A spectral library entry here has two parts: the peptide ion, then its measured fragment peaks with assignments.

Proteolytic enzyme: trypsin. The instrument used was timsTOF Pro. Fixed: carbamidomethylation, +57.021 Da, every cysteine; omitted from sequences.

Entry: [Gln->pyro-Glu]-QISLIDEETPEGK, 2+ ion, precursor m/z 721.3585
mz:253.116 ab:2 / mz:284.158 ab:2 (a3) / mz:312.154 ab:10 (b3) /
mz:315.171 ab:2 (y3-18) / mz:333.178 ab:2 (y3) / mz:379.234 ab:7 /
mz:397.243 ab:22 (a4) / mz:407.228 ab:12 (b4-18) / mz:425.238 ab:22 (b4) /
mz:430.226 ab:35 (y4) / mz:445.195 ab:3 / mz:503.225 ab:2 /
mz:509.239 ab:3 (y9^2+) / mz:510.327 ab:5 (a5) / mz:512.232 ab:2 /
mz:513.264 ab:3 (y5-18) / mz:521.742 ab:4 / mz:531.274 ab:20 (y5) /
mz:538.320 ab:22 (b5) / mz:554.259 ab:2 / mz:557.275 ab:4 (y10-17^2+) /
mz:574.231 ab:2 / mz:588.250 ab:2 / mz:619.242 ab:4 /
mz:631.006 ab:2 / mz:642.310 ab:5 (y6-18) / mz:642.340 ab:2 /
mz:653.346 ab:4 (b6) / mz:660.320 ab:10 (y6) / mz:682.330 ab:3 /
mz:689.358 ab:2 / mz:731.817 ab:2 / mz:740.281 ab:2 /
mz:756.295 ab:7 / mz:770.357 ab:2 / mz:771.352 ab:4 (y7-18) /
mz:789.363 ab:21 (y7) / mz:792.876 ab:2 / mz:799.352 ab:3 /
mz:827.365 ab:2 / mz:836.343 ab:3 / mz:838.951 ab:2 /
mz:854.392 ab:2 / mz:855.361 ab:10 / mz:868.366 ab:3 /
mz:868.454 ab:2 / mz:886.374 ab:12 (y8-18) / mz:897.412 ab:5 /
mz:904.386 ab:100 (y8) / mz:954.426 ab:9 / mz:981.445 ab:2 /
mz:999.456 ab:6 (y9-18) / mz:1013.495 ab:2 / mz:1017.471 ab:43 (y9) /
mz:1023.449 ab:10 / mz:1024.450 ab:12 / mz:1042.467 ab:2 /
mz:1161.546 ab:3 / mz:1170.543 ab:2 / mz:1172.524 ab:2 /
mz:1259.571 ab:4 / mz:1423.689 ab:4 / mz:1441.668 ab:3 /
mz:1763.891 ab:3
Estimated probability: 99%

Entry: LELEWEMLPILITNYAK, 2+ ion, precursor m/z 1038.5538
mz:306.147 ab:2 / mz:356.217 ab:2 (b3) / mz:358.225 ab:2 /
mz:372.181 ab:2 / mz:373.180 ab:2 / mz:384.187 ab:2 /
mz:427.159 ab:5 / mz:430.201 ab:2 / mz:440.255 ab:2 /
mz:447.166 ab:2 (internal WEM) / mz:457.265 ab:3 (a4) / mz:462.193 ab:1 /
mz:485.257 ab:27 (b4) / mz:495.256 ab:2 (y4) / mz:515.237 ab:2 /
mz:558.253 ab:8 (internal ELEW) / mz:560.258 ab:4 / mz:563.278 ab:2 /
mz:596.304 ab:20 (y5) / mz:598.335 ab:1 / mz:616.299 ab:2 /
mz:643.326 ab:1 / mz:643.342 ab:2 (a5) / mz:651.441 ab:2 /
mz:661.298 ab:2 / mz:671.332 ab:21 (b5) / mz:687.308 ab:2 /
mz:689.290 ab:5 / mz:709.388 ab:16 (y6) / mz:741.415 ab:1 /
mz:772.378 ab:2 / mz:772.398 ab:2 / mz:775.388 ab:2 /
mz:782.375 ab:5 (b6-18) / mz:787.438 ab:2 (y13-18^2+) / mz:796.436 ab:5 (y13^2+) /
mz:800.328 ab:2 / mz:800.378 ab:35 (b6) / mz:804.376 ab:3 /
mz:818.332 ab:6 / mz:822.467 ab:7 (y7) / mz:825.778 ab:1 /
mz:858.431 ab:5 / mz:904.428 ab:2 / mz:913.460 ab:5 /
mz:915.463 ab:5 / mz:918.041 ab:2 / mz:931.417 ab:28 (b7) /
mz:978.403 ab:2 / mz:1016.504 ab:6 (a8) / mz:1031.113 ab:1 /
mz:1032.607 ab:100 (y9) / mz:1032.690 ab:3 / mz:1040.604 ab:3 /
mz:1044.504 ab:37 (b8) / mz:1141.567 ab:2 (b9) / mz:1145.687 ab:22 (y10) /
mz:1276.734 ab:18 (y11) / mz:1405.776 ab:10 (y12) / mz:1592.862 ab:3 /
mz:1594.879 ab:2 / mz:1834.010 ab:6 (y15) / mz:2058.054 ab:4 /
mz:2076.103 ab:91 (prec)
Estimated probability: 99%

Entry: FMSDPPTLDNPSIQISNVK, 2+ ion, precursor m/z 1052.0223
mz:196.060 ab:1 / mz:360.224 ab:1 (y3) / mz:443.245 ab:1 /
mz:447.253 ab:3 (y4) / mz:463.160 ab:2 (b4-18) / mz:481.170 ab:2 (b4) /
mz:576.252 ab:1 / mz:578.228 ab:2 (b5) / mz:688.393 ab:2 (y6) /
mz:704.358 ab:1 / mz:708.335 ab:1 / mz:803.367 ab:1 /
mz:804.440 ab:1 / mz:806.414 ab:1 / mz:889.426 ab:1 (b8) /
mz:889.522 ab:2 / mz:890.413 ab:2 / mz:913.460 ab:3 /
mz:913.974 ab:2 / mz:985.563 ab:3 (y9) / mz:985.601 ab:1 /
mz:1004.423 ab:1 (b9) / mz:1005.445 ab:1 / mz:1034.509 ab:2 /
mz:1042.998 ab:4 / mz:1054.063 ab:2 / mz:1054.461 ab:1 /
mz:1099.609 ab:2 (y10) / mz:1118.493 ab:2 (b10) / mz:1214.633 ab:2 (y11) /
mz:1622.876 ab:57 (y15) / mz:1738.909 ab:3 / mz:1955.942 ab:3 (y18) /
mz:2085.026 ab:8 / mz:2103.037 ab:100 (prec)
Estimated probability: 99%